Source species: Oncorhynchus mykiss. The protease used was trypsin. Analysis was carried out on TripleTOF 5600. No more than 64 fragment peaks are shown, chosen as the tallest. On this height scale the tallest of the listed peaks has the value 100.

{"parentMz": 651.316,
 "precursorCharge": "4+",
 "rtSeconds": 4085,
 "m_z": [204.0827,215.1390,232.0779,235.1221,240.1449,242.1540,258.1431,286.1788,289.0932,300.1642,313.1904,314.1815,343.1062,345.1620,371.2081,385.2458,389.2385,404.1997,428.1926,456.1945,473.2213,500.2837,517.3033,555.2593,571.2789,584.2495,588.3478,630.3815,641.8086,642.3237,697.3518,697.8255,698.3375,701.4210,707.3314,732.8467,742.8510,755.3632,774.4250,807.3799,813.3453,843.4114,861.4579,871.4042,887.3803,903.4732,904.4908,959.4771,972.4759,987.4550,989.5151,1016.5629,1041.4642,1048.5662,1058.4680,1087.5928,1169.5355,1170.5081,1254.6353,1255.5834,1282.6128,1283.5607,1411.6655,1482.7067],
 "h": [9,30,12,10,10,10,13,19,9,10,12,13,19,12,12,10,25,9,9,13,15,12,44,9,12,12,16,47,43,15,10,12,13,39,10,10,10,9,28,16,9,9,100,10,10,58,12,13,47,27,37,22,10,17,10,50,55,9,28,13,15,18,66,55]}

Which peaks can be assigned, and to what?
ion	m/z
y3 +LEK	389.2385
y4 +Q	517.3033
y5 +L	630.3815
y6 +A	701.4210
y7 +C(+57.02)	861.4579
y8 +Q	989.5151
b6	755.3632
b10	1169.5355
b11 +L	1282.6128
b11^2	641.8086
b12 +E	1411.6655
b13 +A	1482.7067
b14^2 +M	807.3799
b15^2 +Q	871.4042
y2-H2O	258.1431
y8-NH3	972.4759
b12-NH3^2	697.8255
b13-H2O^2	732.8467
internal-C(+57.02)A-CO	204.0827
internal-C(+57.02)A	232.0779
internal-ALQ	313.1904
internal-C(+57.02)AL	345.1620
internal-QC(+57.02)AL	473.2213

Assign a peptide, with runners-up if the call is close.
{"KPERDEWGNGLEAMQC(+57.02)ALQLEK": 0.99}

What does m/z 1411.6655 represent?
m/z 1411.6655 represents b12, namely the first 12 residues (KPERDEWGNGLE), charge 1+.

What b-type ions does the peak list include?
b6, b10, b11, b12, b13, b14 and b15.

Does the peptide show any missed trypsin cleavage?
1: after R4.

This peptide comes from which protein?
Ferritin (LOC110537946, A0A8C7R2U6), residues 91 to 112 (not unique: other genes encoding it, 12).